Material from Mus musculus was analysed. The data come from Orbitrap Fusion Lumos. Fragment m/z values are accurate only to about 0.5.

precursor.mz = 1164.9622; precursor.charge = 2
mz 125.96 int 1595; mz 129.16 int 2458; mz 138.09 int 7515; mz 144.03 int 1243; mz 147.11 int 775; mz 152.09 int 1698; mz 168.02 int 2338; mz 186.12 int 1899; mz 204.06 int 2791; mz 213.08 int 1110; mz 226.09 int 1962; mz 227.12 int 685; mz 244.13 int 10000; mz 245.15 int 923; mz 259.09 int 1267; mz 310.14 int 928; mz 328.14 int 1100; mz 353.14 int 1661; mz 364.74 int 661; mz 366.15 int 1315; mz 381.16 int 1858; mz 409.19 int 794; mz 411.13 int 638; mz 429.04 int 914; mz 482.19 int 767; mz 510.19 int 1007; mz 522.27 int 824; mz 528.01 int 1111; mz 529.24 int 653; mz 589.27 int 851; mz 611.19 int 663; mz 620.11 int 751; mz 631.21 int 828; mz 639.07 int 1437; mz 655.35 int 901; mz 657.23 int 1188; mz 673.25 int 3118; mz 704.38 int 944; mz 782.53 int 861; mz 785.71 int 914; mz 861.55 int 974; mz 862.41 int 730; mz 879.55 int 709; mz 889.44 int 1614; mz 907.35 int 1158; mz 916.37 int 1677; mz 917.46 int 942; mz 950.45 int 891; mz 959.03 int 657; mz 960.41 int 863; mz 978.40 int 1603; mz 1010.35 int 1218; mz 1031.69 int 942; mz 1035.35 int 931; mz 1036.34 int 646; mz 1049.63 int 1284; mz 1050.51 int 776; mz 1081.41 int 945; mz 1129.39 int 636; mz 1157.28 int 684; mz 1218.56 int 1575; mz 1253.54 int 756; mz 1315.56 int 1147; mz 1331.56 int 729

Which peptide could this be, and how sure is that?
EES(ph)AEELHAAEHPDDTEDPK - confident, 99%

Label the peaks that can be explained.
y1-H2O at 129.16; y1 at 147.11; y2-H2O at 226.09; y2 at 244.13; b2 at 259.09; b3-H3PO4 at 328.14; b5-H3PO4 at 528.01; y5 at 589.27; b6-H3PO4 at 657.23; y6 at 704.38; b8-H3PO4 at 907.35; y8 at 916.37; y8 M+1 at 917.46; b9-H3PO4 at 978.40; y9-H2O at 1035.35; b10-H3PO4 at 1049.63; b10-H3PO4 M+1 at 1050.51; b10-H2O at 1129.39; y11 at 1253.54; b12-H3PO4 at 1315.56

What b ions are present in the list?
b2.

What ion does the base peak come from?
You are looking at y2 at m/z 244.13, which corresponds to the last 2 residues (PK), charge 1+.